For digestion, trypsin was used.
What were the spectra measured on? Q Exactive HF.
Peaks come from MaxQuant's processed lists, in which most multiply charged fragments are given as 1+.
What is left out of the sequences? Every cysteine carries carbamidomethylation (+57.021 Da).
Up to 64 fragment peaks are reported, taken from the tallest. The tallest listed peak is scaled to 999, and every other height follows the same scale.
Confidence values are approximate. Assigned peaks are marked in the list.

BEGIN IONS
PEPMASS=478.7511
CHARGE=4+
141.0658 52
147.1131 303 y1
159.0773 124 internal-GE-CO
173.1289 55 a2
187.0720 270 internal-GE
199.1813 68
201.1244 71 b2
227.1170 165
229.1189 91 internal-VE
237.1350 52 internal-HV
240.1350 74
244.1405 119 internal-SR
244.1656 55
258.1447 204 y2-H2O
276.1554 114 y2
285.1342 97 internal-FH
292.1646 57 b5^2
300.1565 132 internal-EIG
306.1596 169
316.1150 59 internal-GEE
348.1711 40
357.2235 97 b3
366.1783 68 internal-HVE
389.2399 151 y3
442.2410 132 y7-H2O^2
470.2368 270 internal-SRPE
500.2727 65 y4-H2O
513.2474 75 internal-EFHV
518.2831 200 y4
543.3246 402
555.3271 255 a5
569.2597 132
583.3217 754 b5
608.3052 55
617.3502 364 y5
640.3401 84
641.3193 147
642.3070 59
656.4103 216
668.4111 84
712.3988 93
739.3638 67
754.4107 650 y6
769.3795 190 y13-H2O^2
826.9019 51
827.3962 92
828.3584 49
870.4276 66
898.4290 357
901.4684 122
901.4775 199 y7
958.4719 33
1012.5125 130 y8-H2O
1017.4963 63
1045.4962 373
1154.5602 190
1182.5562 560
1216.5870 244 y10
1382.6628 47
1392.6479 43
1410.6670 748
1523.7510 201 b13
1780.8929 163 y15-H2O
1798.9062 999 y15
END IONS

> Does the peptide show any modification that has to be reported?
Modifications to report: none.

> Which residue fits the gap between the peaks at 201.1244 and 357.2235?
Peak-to-peak difference 156.0991; matches arginine (R), residue mass 156.1011.

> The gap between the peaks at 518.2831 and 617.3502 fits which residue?
A residue mass of 99.0684, that of valine (V), matches the observed gap of 99.0671.

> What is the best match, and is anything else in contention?
LSRPEIGEEFHVELEK
Certainty: 99%
Alternative assignments: none

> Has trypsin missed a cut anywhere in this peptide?
None were missed.

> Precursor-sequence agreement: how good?
The mass error is +0.8 ppm, as the calculated m/z is 478.7507.

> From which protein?
Pyruvate carboxylase (SMACR_05967, A0A8S8ZUM7), residues 1008 to 1023.